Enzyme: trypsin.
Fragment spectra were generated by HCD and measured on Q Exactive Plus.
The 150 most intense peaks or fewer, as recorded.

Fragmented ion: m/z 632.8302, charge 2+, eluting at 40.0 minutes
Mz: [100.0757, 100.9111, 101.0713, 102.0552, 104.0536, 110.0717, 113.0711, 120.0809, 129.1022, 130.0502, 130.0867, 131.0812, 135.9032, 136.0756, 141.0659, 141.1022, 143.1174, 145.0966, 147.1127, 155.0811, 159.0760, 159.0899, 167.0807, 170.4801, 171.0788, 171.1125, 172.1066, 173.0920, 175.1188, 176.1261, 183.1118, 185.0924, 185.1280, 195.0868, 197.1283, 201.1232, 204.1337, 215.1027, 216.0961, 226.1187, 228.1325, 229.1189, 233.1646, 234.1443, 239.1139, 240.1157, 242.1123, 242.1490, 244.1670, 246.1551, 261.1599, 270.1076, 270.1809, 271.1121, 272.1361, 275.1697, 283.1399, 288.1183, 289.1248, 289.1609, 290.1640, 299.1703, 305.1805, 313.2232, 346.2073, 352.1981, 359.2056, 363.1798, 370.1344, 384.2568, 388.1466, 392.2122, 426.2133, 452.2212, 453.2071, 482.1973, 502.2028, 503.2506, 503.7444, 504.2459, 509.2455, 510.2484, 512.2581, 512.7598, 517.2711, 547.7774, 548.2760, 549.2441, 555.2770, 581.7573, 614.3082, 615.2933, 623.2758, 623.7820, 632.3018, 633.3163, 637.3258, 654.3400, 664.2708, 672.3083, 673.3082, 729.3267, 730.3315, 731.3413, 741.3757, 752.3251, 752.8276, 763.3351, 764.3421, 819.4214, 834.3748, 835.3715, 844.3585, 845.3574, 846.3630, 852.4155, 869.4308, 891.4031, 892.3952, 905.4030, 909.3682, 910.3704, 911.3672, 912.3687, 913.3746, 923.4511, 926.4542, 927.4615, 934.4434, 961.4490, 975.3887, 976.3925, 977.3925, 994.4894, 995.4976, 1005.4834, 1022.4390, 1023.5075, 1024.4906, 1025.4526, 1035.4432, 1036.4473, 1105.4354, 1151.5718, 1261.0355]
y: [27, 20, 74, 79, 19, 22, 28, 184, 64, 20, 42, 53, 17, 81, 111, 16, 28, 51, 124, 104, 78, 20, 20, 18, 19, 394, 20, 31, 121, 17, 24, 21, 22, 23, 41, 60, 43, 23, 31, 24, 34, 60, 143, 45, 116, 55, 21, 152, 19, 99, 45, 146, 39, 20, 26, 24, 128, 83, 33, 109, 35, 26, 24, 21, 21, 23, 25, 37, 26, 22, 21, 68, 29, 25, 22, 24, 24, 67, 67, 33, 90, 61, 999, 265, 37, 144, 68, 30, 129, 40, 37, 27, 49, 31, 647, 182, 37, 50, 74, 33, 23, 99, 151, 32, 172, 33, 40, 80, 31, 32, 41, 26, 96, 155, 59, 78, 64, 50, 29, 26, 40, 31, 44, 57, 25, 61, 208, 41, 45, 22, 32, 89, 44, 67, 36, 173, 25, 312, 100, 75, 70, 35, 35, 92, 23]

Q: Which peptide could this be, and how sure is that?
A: {"IGAPGQSVYSASK": "99%"}

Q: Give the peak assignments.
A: 147.1127 (y(1)); 234.1443 (y(2)); 305.1805 (y(3)); 392.2122 (y(4)); 555.2770 (y(5)); 654.3400 (y(6)); 741.3757 (y(7)); 869.4308 (y(8)); 926.4542 (y(9)); 1023.5075 (y(10)); 512.2581 (y(10)++); 547.7774 (y(11)++); 1151.5718 (y(12)); 171.1125 (b(2)); 242.1490 (b(3)); 129.1022 (y(1)-H2O); 130.0867 (y(1)-NH3); 852.4155 (y(8)-NH3); 426.2133 (y(8)-H2O++); 503.2506 (y(10)-H2O++); 503.7444 (y(10)-NH3++); 143.1174 (a(2)); 155.0811 (internal PG); 216.0961 (internal QS); 226.1187 (internal GAP); 283.1399 (internal PGQ); 632.3018 (internal PGQSVY); 101.0713 (imm(Q)); 136.0756 (imm(Y)); 504.2459 (y(10)-NH3++ M+1); 512.7598 (y(10)++ M+1); 548.2760 (y(11)++ M+1); 927.4615 (y(9) M+1)
Looks chimeric with: GTEMDGYGYNR/2 at m/z 631.76, with 159.0760 (b(2)); 175.1188 (y(1)); 288.1183 (b(3)); 289.1609 (y(2)); 452.2212 (y(3)); 509.2455 (y(4)); 672.3083 (y(5)); 729.3267 (y(6)); 844.3585 (y(7))